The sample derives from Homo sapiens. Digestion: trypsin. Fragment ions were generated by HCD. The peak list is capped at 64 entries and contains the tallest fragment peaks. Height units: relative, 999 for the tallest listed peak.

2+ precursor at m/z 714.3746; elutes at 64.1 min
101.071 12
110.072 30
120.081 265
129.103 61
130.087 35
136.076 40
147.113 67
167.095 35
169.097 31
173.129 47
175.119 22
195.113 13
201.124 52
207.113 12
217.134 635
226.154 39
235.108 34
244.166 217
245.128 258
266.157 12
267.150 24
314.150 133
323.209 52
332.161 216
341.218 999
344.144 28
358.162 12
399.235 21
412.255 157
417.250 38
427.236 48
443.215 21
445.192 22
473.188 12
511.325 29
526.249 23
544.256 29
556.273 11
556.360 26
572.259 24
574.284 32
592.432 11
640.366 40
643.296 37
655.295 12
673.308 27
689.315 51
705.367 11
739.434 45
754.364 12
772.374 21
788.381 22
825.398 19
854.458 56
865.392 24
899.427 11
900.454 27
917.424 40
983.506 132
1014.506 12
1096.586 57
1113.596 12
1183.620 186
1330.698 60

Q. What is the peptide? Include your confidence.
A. PFSIEDVEVAPPK, secure

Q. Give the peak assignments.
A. y3 (341.218); a2 (217.134); immonium F (120.081); b2 (245.128); y2 (244.166); b3 (332.161); y11 (1183.620); y4 (412.255); b3-H2O (314.150); y9 (983.506); y1 (147.113); y1-H2O (129.103); y12 (1330.698); y10 (1096.586); y8 (854.458); int SI (201.124); y3-H2O (323.209); b6 (689.315); b4-H2O (427.236); int SI-CO (173.129); y7 (739.434); b8 (917.424); y6 (640.366); y2-H2O (226.154); y1-NH3 (130.087); int FS (235.108); b5 (574.284); int AP (169.097); y5 (511.325); int EDV (344.144); b7 (788.381); int SIED (445.192); int DVEV (443.215); int PP (195.113); int EDVE (473.188); int FS-CO (207.113); int IED (358.162); prec-H2O^2 (705.367); b5-H2O (556.273)